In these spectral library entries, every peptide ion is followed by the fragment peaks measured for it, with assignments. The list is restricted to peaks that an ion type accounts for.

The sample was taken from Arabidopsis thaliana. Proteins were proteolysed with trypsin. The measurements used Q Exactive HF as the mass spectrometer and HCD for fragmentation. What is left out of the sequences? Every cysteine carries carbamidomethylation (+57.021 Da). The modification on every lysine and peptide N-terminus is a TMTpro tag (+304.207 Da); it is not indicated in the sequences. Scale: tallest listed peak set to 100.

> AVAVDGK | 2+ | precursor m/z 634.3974
BEGIN PEAKS
171.113|3 [internal VA]
305.214|34 [intact tag]
348.257|27 [a1]
376.252|100 [b1]
447.325|12 [a2]
451.320|19 [y1]
475.320|62 [b2]
508.342|88 [y2]
518.362|5 [a3]
546.357|69 [b3]
606.338|4 [y3-NH3]
617.431|7 [a4]
623.368|42 [y3]
645.425|33 [b4]
722.437|20 [y4]
760.452|52 [b5]
793.474|29 [y5]
817.475|7 [b6]
892.542|16 [y6]
END PEAKS
Confidence: secure, 99%

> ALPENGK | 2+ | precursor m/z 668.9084
BEGIN PEAKS
227.103|3 [internal PE]
305.214|41 [intact tag]
341.146|3 [internal PEN]
348.257|20 [a1]
376.252|100 [b1]
451.320|22 [y1]
461.340|15 [a2]
489.336|62 [b2]
508.342|17 [y2]
605.358|3 [y3-NH3]
622.384|18 [y3]
715.431|7 [b4]
751.428|7 [y4]
829.473|6 [b5]
831.455|5 [y5-NH3]
848.479|70 [y5]
886.496|4 [b6]
961.563|12 [y6]
END PEAKS
Confidence: secure, 99%